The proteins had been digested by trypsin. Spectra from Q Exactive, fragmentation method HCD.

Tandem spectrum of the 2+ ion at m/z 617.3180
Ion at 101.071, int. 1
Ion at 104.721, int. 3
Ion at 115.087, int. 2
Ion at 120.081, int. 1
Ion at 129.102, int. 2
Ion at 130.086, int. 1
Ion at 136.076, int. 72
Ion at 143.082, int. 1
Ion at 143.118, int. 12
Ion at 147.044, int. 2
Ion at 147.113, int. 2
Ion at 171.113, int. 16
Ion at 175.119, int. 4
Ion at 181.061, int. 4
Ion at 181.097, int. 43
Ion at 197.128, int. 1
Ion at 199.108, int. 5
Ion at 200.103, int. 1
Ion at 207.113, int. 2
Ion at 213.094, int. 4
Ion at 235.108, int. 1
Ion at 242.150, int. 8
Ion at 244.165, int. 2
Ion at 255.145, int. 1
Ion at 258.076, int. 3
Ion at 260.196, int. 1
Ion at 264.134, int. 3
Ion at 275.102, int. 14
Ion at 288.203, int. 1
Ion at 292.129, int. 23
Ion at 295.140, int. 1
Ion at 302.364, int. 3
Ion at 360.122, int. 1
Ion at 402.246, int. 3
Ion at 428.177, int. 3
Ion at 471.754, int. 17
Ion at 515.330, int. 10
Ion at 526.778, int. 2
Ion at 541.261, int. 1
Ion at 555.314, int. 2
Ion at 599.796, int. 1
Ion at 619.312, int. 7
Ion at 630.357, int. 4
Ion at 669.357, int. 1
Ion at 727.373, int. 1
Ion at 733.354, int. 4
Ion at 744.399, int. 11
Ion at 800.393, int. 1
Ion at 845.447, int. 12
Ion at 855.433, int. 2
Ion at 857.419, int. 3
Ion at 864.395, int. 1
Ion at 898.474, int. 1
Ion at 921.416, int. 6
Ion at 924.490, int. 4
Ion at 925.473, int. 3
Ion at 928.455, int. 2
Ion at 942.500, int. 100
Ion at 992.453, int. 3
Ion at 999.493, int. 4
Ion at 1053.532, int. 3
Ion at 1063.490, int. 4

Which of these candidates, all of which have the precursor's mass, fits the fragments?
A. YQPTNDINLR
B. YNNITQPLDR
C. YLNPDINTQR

Result: A, YQPTNDINLR. Count of matched b and y ions: 10 for A, 1 for B and 1 for C.

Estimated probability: 99%
Marked peaks:
175.119: y1
288.203: y2
402.246: y3
515.330: y4
630.357: y5
744.399: y6
845.447: y7
942.500: y8
471.754: y8++
292.129: b2
727.373: y6-NH3
924.490: y8-H2O
925.473: y8-NH3
1053.532: y9-NH3
526.778: y9-H2O++
275.102: b2-NH3
264.134: a2
171.113: int. PT-CO
181.097: int. PT-H2O
199.108: int. PT
428.177: int. PTND
541.261: int. PTNDI
101.071: imm. Q
136.076: imm. Y